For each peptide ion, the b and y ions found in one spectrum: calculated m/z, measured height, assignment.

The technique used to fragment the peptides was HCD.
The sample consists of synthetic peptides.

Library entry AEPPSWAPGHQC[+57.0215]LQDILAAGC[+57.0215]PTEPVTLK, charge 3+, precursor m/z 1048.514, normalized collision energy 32
(147.113, 93) y1
(201.087, 140) b2
(260.197, 60) y2
(298.140, 61) b3
(361.245, 184) y3
(395.193, 34) b4
(442.758, 69) y8++
(460.313, 16) y4
(522.773, 41) y9++
(557.366, 999) y5
(668.304, 90) b6
(686.408, 80) y6
(739.341, 191) b7
(787.456, 42) y7
(837.870, 68) b15++
(884.509, 818) y8
(893.415, 22) b9
(894.412, 108) b16++
(950.954, 59) b17++
(986.473, 38) b18++
(1021.991, 23) b19++
(1030.474, 41) b10
(1044.539, 195) y9
(1050.502, 45) b20++
(1057.535, 12) y19++
(1101.561, 659) y10
(1130.517, 16) b21++
(1154.575, 19) y21++
(1158.533, 20) b11
(1172.598, 445) y11
(1203.101, 85) y22++
(1238.620, 28) y23++
(1243.635, 405) y12
(1356.719, 243) y13
(1423.702, 26) y26++
(1469.803, 47) y14
(1584.830, 41) y15
(1787.817, 15) b16

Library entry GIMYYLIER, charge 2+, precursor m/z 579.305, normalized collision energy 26
(171.113, 220) b2
(175.119, 68) y1
(302.153, 264) b3
(304.162, 107) y2
(347.200, 17) y5++
(417.246, 212) y3
(428.732, 23) y6++
(465.217, 47) b4
(494.252, 127) y7++
(530.330, 358) y4
(628.280, 34) b5
(693.393, 999) y5
(741.364, 11) b6
(854.448, 7) b7
(856.456, 971) y6
(987.497, 781) y7

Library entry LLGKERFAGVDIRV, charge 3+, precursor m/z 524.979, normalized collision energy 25
(118.086, 5) y1
(227.175, 192) b2
(274.187, 3) y2
(284.197, 14) b3
(301.187, 2) y5++
(349.221, 14) b6++
(387.271, 501) y3
(412.292, 3) b4
(422.756, 11) b7++
(458.274, 40) b8++
(486.785, 10) b9++
(502.298, 29) y4
(516.801, 22) y9++
(536.319, 16) b10++
(541.334, 4) b5
(581.322, 90) y10++
(593.833, 514) b11++
(601.367, 7) y5
(645.370, 41) y11++
(650.375, 2) b12++
(658.388, 29) y6
(673.881, 999) y12++
(729.425, 5) y7
(730.423, 128) y13++

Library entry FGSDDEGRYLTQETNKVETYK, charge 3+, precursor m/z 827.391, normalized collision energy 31
(147.113, 450) y1
(205.097, 587) b2
(292.129, 129) b3
(310.176, 297) y2
(407.156, 105) b4
(411.224, 259) y3
(491.764, 70) y8++
(514.209, 70) b9++
(522.183, 89) b5
(540.266, 344) y4
(556.285, 49) y9++
(570.751, 45) b10++
(639.335, 333) y5
(670.838, 116) y11++
(749.826, 49) b13++
(881.473, 297) y7
(915.473, 233) y15++
(970.953, 216) b17++
(979.995, 405) y16++
(982.520, 359) y8
(1027.412, 184) b9
(1035.474, 153) b18++
(1037.508, 376) y17++
(1085.998, 106) b19++
(1095.021, 312) y18++
(1111.563, 335) y9
(1138.537, 540) y19++
(1140.496, 224) b10
(1167.048, 813) y20++
(1167.530, 999) b20++
(1239.622, 104) y10
(1241.543, 147) b11
(1340.669, 105) y11
(1369.602, 137) b12
(1498.645, 134) b13

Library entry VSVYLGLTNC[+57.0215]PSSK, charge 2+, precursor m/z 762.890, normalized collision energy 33
(147.113, 216) y1
(187.108, 265) b2
(234.145, 86) y2
(286.176, 214) b3
(321.177, 45) y3
(418.230, 754) y4
(449.239, 94) b4
(578.260, 261) y5
(620.306, 43) y11++
(692.303, 188) y6
(793.351, 379) y7
(906.435, 224) y8
(963.456, 999) y9
(1076.541, 364) y10
(1239.604, 240) y11

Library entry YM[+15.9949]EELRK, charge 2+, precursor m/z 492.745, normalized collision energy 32
(147.113, 222) y1
(311.106, 155) b2
(411.213, 361) y6++
(416.298, 134) y3
(545.341, 204) y4
(674.383, 999) y5
(821.419, 209) y6

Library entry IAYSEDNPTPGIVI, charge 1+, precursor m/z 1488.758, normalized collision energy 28
(498.329, 999) y5
(564.266, 67) b5
(599.376, 43) y6
(696.429, 691) y7
(793.336, 389) b7
(810.472, 92) y8
(890.389, 96) b8
(991.437, 429) b9
(1145.511, 123) b11
(1258.595, 192) b12
(1357.663, 109) b13

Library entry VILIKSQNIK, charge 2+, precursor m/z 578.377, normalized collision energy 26
(147.113, 117) y1
(213.160, 562) b2
(260.197, 29) y2
(326.244, 557) b3
(359.216, 63) y6++
(374.240, 34) y3
(415.758, 84) y7++
(439.328, 111) b4
(448.782, 15) b8++
(472.300, 999) y8++
(502.298, 38) y4
(528.842, 287) y9++
(567.423, 10) b5
(589.330, 430) y5
(654.455, 8) b6
(717.425, 615) y6
(782.513, 10) b7
(830.509, 447) y7
(896.556, 86) b8
(943.594, 634) y8
(1009.640, 67) b9

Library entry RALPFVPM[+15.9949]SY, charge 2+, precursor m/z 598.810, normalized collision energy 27
(182.081, 302) y1
(269.113, 105) y2
(341.230, 54) b3
(342.713, 14) b6++
(391.240, 18) b7++
(416.149, 18) y3
(513.201, 546) y4
(585.351, 90) b5
(612.270, 21) y5
(684.419, 999) b6
(856.391, 19) y7
(928.507, 126) b8
(969.475, 175) y8

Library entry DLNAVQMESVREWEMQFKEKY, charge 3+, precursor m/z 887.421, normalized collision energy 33
(182.081, 59) y1
(229.118, 532) b2
(310.176, 326) y2
(343.161, 999) b3
(414.198, 797) b4
(439.219, 138) y3
(487.244, 23) y7++
(513.267, 91) b5
(567.314, 184) y4
(641.325, 30) b6
(714.382, 128) y5
(787.377, 59) y11++
(836.911, 24) y12++
(842.441, 41) y6
(880.427, 112) y13++
(944.949, 131) y14++
(973.481, 63) y7
(1010.469, 262) y15++
(1047.475, 48) b17++
(1074.498, 470) y16++
(1102.524, 31) y8
(1124.032, 276) y17++
(1159.551, 170) y18++
(1216.572, 143) y19++

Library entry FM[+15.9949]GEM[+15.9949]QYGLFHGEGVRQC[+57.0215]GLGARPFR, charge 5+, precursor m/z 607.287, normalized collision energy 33
(175.119, 121) y1
(295.111, 174) b2
(481.175, 45) b4
(491.933, 136) y13+++
(553.955, 534) y15+++
(581.301, 66) y10++
(599.641, 510) y16+++
(648.664, 566) y17+++
(686.359, 223) y18+++
(705.366, 999) y19+++
(737.396, 71) y13++
(759.720, 534) y20+++
(802.406, 208) y21+++
(830.428, 167) y15++

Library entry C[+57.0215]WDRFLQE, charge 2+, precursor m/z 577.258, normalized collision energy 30
(148.060, 262) y1
(276.119, 197) y2
(309.626, 50) b4++
(347.117, 99) b2
(383.160, 212) b5++
(389.203, 28) y3
(439.703, 140) b6++
(462.144, 35) b3
(503.732, 125) b7++
(618.245, 213) b4
(692.373, 87) y5
(765.314, 451) b5
(807.400, 507) y6
(878.398, 999) b6
(993.479, 112) y7
(1006.456, 269) b7

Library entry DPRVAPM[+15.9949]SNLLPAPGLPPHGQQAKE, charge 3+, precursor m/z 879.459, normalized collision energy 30
(148.060, 47) y1
(276.155, 145) y2
(318.677, 70) b6++
(392.195, 149) b7++
(399.199, 44) y7++
(435.711, 83) b8++
(492.732, 260) b9++
(496.251, 582) y9++
(539.294, 185) b5
(549.274, 577) b10++
(605.816, 102) b11++
(629.831, 683) y12++
(660.331, 103) y6
(665.349, 79) y13++
(689.861, 74) b13++
(713.875, 374) y14++
(797.390, 131) y7
(894.443, 173) y8
(984.457, 255) b9
(991.496, 999) y9
(1097.541, 229) b10
(1210.625, 258) b11
(1258.654, 409) y12
(1329.691, 67) y13
(1378.715, 72) b13
(1426.744, 341) y14

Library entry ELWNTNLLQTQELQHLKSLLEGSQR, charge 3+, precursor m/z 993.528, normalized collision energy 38
(175.119, 454) y1
(243.134, 280) b2
(429.213, 119) b3
(447.231, 935) y4
(576.274, 347) y5
(634.359, 158) y11++
(689.358, 447) y6
(802.442, 320) y7
(819.452, 191) y14++
(889.474, 999) y8
(934.005, 189) y16++
(998.035, 134) y17++
(1017.569, 911) y9
(1054.577, 206) y18++
(1111.119, 145) y19++
(1130.653, 582) y10
(1267.712, 746) y11
(1395.770, 384) y12
(1508.854, 173) y13